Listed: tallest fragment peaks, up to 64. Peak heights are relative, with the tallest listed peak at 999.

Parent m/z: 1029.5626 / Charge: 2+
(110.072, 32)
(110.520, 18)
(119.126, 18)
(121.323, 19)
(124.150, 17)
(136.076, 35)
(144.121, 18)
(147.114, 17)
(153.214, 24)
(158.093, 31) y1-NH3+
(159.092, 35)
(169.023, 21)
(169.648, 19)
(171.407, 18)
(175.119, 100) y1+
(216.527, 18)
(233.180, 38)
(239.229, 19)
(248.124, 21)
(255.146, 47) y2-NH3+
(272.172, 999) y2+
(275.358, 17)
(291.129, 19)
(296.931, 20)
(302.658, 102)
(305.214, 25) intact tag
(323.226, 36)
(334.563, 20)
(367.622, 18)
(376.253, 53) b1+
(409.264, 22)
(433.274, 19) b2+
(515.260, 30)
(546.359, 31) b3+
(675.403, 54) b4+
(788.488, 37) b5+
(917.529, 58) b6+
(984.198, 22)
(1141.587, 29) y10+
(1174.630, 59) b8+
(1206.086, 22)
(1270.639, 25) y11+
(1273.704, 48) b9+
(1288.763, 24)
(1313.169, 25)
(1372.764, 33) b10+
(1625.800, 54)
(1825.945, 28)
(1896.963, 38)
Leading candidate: [+304.2071]-AGLELEQEVVGLEDPR
ID confidence: 99%
Lower-ranked matches: none close
Modifications: a TMTpro tag on the N-terminus; Chemical formula: C83[13C]7H149N21[15N]2O31; Intensity explained: 65%; Bonds covered: 11 of 15; Source protein: Nestin (Nes, Q6P5H2); Protein positions: 1354-1369; Taxon: Mus musculus; Measured neutral mass: 2057.111 Da; Order not shown by the fragments: Q7-E8, G11-D14

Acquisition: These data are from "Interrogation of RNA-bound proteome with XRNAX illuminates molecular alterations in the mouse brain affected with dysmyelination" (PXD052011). The biological material was derived from Mus musculus. Sample details: material: whole brain. The digest was prepared with trypsin. Recorded with HCD fragmentation (instrument: Q Exactive HF-X).